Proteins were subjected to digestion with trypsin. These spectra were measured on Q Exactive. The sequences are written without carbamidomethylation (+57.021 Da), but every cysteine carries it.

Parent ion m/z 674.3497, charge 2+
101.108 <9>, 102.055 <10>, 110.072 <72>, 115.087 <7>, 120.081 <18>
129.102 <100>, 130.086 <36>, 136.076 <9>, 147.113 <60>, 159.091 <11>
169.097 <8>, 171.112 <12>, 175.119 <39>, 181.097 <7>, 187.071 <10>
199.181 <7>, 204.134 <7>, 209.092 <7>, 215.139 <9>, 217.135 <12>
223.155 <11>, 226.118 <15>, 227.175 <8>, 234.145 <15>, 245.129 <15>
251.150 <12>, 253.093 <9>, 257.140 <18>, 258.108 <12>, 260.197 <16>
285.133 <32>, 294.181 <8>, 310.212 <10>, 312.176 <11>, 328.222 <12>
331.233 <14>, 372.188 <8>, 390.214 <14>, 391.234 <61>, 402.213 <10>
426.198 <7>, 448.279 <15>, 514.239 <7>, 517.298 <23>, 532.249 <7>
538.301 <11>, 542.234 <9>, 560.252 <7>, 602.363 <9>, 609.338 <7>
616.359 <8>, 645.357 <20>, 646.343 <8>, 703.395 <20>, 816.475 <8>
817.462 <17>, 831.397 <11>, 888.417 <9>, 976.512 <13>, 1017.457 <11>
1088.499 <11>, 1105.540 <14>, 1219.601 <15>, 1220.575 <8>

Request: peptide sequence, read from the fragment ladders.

Precursor m/z = 674.3497, charge = 2+, neutral mass = 1346.685 Da.

y series from the C-terminal end, starting value H2O + H+ (19.018):
y1 147.113: +128.095 = K
y2 260.197: +113.084 = L/I
y3 331.233: +71.036 = A
y? 517.298: +186.065 = maybe W, or A + D, or E + G; order not shown
y? 616.359: +99.061 = V
y? 703.395: +87.036 = S
y? 816.475: +113.080 = L/I
y? 976.512: +160.037 = C(+57.02)
y? 1105.540: +129.028 = E
y? 1219.601: +114.061 = N
Step from the last y ion to MH+: 128.09 = K

Here is the b series, read from the N-terminus and starting from a proton (1.007):
b? 372.188: +371.181 = an unresolved gap
b? 831.397: +459.209 = an unresolved gap
b? 888.417: +57.020 = G
b? 1017.457: +129.040 = E
b? 1088.499: +71.042 = A
(MH+ - H2O) less the final b ion: 241.18 = maybe K + L/I; order not shown

The spectrum matches KNECLSVGEAIK, whose calculated mass is 1346.686 Da. Caveat: nothing in these steps tells L from I.

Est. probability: 0.99
Annotated peaks:
a1	101.108
Imm-E	102.055
y1-H2O	129.102
y1-NH3	130.086
y1	147.113
b2-NH3	226.118
internal GEA	258.108
y2	260.197
y3	331.233
b3	372.188
y5	517.298
y6	616.359
y7	703.395
y8	816.475
b7	831.397
b8	888.417
y9	976.512
b9	1017.457
b10	1088.499
y10	1105.540
y11	1219.601